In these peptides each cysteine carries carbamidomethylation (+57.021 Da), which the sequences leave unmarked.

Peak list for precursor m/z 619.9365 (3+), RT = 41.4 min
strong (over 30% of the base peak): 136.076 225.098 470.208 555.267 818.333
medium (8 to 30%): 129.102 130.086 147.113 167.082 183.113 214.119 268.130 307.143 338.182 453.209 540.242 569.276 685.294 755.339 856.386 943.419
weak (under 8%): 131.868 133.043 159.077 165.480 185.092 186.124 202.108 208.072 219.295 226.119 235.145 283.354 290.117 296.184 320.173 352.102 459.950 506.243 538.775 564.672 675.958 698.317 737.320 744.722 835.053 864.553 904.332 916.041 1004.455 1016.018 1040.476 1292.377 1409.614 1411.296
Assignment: SHIDSYDPSTGEVYCK
Confidence: secure
Next best: none close
Theoretical neutral mass: 1856.7887 Da
Explained intensity: 59%
Protein's organism: Dicentrarchus labrax
Stretches of unproven order: S1-H2, Y6-D7
Marked peaks: 225.098 b2 | 818.333 b7 | 136.076 imm Y | 470.208 y3 | 129.102 y1-H2O | 856.386 y7 | 307.143 y2 | 540.242 b5 | 338.182 b3 | 755.339 y6 | 130.086 y1-NH3 | 569.276 y4 | 147.113 y1 | 453.209 b4 | 943.419 y8 | 167.082 internal-PS-H2O | 685.294 b6-H2O | 320.173 b3-H2O | 1040.476 y9 | 185.092 internal-PS | 159.077 internal-TG | 290.117 y2-NH3 | 698.317 y5 | 133.043 imm C(cam)

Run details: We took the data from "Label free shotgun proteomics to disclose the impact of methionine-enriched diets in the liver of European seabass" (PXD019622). The sample comes from Dicentrarchus labrax. Sample details: material: liver; time: 85 days of feeding. The proteins were cleaved with trypsin. Acquisition instrument: Q Exactive.